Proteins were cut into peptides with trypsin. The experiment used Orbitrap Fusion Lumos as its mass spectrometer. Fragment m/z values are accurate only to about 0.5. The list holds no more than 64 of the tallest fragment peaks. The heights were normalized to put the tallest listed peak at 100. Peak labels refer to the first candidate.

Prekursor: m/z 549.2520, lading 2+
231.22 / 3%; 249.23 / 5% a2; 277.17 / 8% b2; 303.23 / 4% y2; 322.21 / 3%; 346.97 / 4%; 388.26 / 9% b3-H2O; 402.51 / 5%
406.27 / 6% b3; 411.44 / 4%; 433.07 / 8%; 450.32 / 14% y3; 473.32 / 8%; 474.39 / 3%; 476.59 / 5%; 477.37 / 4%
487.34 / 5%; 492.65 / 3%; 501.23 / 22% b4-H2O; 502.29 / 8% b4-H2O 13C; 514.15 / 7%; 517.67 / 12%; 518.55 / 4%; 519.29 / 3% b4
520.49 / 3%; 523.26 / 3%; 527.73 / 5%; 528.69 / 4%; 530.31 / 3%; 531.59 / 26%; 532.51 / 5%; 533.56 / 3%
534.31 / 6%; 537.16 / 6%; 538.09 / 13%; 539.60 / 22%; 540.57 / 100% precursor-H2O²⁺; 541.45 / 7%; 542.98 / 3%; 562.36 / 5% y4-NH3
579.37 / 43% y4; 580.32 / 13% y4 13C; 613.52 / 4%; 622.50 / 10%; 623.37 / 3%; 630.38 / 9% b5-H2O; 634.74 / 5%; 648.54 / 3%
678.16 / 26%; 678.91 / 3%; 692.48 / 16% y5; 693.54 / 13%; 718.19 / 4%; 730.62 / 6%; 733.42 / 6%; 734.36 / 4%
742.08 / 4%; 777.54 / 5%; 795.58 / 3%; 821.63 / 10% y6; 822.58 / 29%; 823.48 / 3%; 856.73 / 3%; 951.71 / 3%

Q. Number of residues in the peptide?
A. 8 amino acid residues.

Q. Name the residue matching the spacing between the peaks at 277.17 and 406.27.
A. The two peaks differ by 129.10; this matches glutamate (E), residue mass 129.04.

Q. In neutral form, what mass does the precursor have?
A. 1096.489 Da [(m/z − 1.00728) × 2].

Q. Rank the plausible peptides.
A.
1. EFEIEM[+15.9949]QR [confident]